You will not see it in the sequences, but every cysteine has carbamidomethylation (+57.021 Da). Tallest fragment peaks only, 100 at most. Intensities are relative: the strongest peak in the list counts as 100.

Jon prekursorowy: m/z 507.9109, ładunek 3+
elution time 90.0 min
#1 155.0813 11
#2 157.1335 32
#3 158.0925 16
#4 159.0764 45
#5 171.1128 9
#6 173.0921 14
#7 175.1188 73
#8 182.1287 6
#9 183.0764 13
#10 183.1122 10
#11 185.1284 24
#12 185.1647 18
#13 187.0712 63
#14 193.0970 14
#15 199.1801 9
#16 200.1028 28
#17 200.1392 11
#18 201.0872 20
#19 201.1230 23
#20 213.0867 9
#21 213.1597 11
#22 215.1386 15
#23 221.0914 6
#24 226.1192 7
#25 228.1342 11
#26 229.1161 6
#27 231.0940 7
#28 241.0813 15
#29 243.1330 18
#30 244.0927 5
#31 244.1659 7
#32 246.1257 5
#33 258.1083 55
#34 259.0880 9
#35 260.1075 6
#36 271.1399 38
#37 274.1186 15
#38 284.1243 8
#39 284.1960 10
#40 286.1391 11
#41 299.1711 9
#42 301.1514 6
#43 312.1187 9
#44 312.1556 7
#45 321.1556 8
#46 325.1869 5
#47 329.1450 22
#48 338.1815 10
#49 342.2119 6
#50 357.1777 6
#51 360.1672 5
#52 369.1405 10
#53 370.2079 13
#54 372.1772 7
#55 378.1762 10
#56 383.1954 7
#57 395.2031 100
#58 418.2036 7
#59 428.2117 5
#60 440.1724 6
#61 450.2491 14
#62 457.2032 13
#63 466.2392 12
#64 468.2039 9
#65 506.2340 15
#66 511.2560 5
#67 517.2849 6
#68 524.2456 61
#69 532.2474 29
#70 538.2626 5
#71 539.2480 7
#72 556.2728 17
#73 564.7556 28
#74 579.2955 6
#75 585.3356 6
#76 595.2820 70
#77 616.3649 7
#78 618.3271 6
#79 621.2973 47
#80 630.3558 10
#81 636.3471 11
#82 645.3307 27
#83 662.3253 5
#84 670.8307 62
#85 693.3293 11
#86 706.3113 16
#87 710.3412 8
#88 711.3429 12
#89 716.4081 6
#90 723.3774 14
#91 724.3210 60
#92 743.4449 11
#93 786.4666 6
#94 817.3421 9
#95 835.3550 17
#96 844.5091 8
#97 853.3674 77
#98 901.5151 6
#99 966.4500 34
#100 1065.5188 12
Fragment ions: y1+ +R 175.1188, y2+ +Y 338.1815, y3+ +G 395.2031, y4+ +E 524.2456, y5+ +A 595.2820, y6+ +E 724.3210, y7+ +E 853.3674, y8+ +L 966.4500, y9+ +V 1065.5188, b2+ +GE 187.0712, b3+ +A 258.1083, b4+ +A 329.1450, b5+ +Q 457.2032, b6+ +V 556.2728, y1-NH3+ 158.0925, y2-NH3+ 321.1556, y3-NH3+ 378.1762, y4-H2O+ 506.2340, y6-H2O+ 706.3113, y7-H2O+ 835.3550, b5-NH3+ 440.1724, b6-H2O+ 538.2626, b6-NH3+ 539.2480, a2+ 159.0764, a4+ 301.1514, int. EA-CO 173.0921, int. EA-H2O 183.0764, int. VL-CO 185.1647, int. GY-CO 193.0970, int. AQ 200.1028, int. QV-CO 200.1392, int. EA 201.0872, int. VL 213.1597, int. LE-CO 215.1386, int. GY 221.0914, int. QV 228.1342, int. LE 243.1330, int. AAQ 271.1399, int. AQV 299.1711, int. AAQV 370.2079, int. LEE 372.1772
Putative peptide: GEAAQVLEEAEGYR (high)
Modifications: none; Calculated mass: 1520.7107 Da; Mass error: +0.1 ppm; Cleavages seen: 12 of 13; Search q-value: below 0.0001; From protein: Protein HflK (SPO1329, Q5LTT3); Protein positions: 293-306; Protein's organism: Ruegeria pomeroyi; Neutral mass: 1520.711 Da; Residues whose order the peaks leave open: G1-E2

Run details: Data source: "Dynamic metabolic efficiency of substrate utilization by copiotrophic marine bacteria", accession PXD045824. Species listed for the study: Alteromonas macleodii and Ruegeria pomeroyi DSS-3. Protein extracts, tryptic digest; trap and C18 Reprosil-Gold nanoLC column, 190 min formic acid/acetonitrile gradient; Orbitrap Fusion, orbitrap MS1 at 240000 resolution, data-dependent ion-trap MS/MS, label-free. Conditions of this sample: strain: DSS-3; material: cells; medium: glucose + acetate. The digesting enzyme was trypsin. Instrument for these spectra: Orbitrap Fusion.